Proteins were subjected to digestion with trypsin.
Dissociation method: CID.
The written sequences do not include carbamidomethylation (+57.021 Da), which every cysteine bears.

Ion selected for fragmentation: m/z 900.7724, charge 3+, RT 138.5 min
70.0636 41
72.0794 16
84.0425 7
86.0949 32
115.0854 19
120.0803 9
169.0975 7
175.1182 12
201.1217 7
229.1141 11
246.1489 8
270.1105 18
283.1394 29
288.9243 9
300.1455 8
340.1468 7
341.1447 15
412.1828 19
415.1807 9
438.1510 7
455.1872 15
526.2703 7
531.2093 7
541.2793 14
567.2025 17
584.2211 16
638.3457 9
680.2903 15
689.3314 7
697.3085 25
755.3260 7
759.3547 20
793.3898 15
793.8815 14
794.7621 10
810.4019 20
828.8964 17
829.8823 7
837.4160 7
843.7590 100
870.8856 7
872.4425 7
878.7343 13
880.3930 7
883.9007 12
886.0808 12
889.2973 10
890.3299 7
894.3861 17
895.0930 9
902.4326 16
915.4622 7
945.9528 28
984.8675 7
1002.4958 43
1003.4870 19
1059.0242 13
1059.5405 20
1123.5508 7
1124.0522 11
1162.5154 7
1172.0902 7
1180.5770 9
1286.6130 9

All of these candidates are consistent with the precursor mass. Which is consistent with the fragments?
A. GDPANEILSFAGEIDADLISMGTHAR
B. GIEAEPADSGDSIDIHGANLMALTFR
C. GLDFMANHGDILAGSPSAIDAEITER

A
How many b and y ions does each candidate match? 19 for A, 1 for B and 1 for C.

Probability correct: 99%
Annotated peaks: [(70.0636, "imm(P)"), (86.0949, "imm(L/I)"), (120.0803, "imm(F)"), (169.0975, "internal-PA"), (175.1182, "y1"), (201.1217, "internal-LS"), (270.1105, "b3"), (283.1394, "internal-PAN"), (341.1447, "b4"), (412.1828, "internal-PANE"), (415.1807, "internal-GEID"), (455.1872, "b5"), (541.2793, "y5"), (567.2025, "b6-NH3"), (584.2211, "b6"), (638.3457, "internal-PANEIL"), (680.2903, "b7-NH3"), (697.3085, "b7"), (759.3547, "y7"), (793.3898, "y15^2"), (810.4019, "b8"), (828.8964, "y16^2"), (872.4425, "y8"), (880.3930, "b9-NH3"), (895.0930, "prec-NH3^3"), (902.4326, "y17^2"), (945.9528, "y18^2"), (1002.4958, "y19^2"), (1059.0242, "y20^2"), (1123.5508, "y21^2"), (1124.0522, "y21^2+i"), (1172.0902, "y22-NH3^2"), (1180.5770, "y22^2"), (1286.6130, "y12")]